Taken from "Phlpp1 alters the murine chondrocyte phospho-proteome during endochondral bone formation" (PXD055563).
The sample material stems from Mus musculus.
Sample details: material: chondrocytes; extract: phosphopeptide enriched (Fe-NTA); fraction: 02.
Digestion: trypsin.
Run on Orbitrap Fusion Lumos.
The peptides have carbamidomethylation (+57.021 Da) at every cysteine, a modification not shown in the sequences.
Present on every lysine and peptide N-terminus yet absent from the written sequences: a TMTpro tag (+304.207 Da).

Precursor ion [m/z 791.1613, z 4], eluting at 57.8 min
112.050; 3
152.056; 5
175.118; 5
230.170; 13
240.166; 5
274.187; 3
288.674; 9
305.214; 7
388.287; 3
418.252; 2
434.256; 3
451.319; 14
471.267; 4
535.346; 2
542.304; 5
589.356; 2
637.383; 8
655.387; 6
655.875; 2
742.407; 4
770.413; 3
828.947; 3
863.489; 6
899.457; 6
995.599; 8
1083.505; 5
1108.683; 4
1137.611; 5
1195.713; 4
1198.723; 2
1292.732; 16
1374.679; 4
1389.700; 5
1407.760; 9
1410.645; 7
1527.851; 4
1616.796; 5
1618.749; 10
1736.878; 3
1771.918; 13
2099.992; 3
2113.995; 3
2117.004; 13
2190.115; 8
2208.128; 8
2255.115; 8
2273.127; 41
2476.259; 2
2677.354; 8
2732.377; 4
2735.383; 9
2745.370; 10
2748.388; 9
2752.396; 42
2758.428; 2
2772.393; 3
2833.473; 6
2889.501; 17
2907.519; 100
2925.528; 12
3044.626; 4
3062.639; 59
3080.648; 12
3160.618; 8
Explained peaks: whole tag (305.21) | b1+ (434.26) | y1+ (451.32) | y4++ (535.35) | b5-H3PO4++ (589.36) | y3+ (637.38) | y6-H2O++ (655.39) | y6-NH3++ (655.88) | y9++ (828.95) | b3+ (995.60) | b4+ (1108.68) | y5+ (1198.72) | b6-H3PO4+ (1292.73) | b7-H3PO4+ (1407.76) | y8+ (1527.85) | b10-H3PO4+ (1736.88) | y10+ (1771.92)
Peptide: EKEIS[Phospho]DDEAEEEKGEK, 99%
Mods: phosphorylation on S5
Monoisotopic mass: 3160.6171 Da
Intensity explained: 17%
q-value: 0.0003
Taxon: Mus musculus
Order not fixed by the main ion series: K2-E3, S5-D6, A9-E11, G14-E15